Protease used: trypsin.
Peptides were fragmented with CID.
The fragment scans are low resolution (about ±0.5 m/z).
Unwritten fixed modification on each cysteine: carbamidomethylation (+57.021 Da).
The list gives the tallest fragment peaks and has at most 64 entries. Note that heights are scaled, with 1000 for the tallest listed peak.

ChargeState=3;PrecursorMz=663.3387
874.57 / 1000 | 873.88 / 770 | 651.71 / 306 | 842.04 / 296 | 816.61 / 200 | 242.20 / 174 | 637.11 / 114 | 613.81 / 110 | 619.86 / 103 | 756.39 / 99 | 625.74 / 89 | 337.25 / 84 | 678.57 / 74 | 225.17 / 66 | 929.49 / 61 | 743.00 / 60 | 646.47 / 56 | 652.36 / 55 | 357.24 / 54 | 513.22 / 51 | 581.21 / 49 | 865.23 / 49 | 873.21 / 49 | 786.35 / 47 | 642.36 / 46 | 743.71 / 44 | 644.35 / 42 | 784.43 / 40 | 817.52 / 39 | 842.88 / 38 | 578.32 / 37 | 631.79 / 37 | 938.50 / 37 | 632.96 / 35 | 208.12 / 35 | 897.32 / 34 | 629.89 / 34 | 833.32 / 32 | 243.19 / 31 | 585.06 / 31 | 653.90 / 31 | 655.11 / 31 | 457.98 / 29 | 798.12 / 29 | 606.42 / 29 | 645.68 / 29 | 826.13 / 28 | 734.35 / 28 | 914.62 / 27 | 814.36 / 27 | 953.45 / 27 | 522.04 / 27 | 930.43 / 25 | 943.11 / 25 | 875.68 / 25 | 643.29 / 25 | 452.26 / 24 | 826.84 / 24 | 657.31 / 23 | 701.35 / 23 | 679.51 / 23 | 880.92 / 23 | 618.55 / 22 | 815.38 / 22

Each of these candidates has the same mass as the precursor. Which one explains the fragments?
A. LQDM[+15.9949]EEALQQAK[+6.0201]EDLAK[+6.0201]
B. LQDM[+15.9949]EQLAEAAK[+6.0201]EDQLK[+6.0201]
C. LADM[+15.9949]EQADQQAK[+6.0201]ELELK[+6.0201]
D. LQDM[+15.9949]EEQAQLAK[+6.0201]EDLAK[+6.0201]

Candidate A. In terms of matched b and y ions, the counts are 18 for A, 12 for B, 3 for C and 13 for D.

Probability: 99%
Assignments: 337.25 (y3); 452.26 (y4); 581.21 (y5); 786.35 (y7); 914.62 (y8); 613.81 (y11^2+); 678.57 (y12^2+); 743.00 (y13^2+); 816.61 (y14^2+); 873.88 (y15^2+); 625.74 (y16^3+); 242.20 (b2); 357.24 (b3); 833.32 (b7); 637.11 (b11^2+); 619.86 (y16-H2O^3+)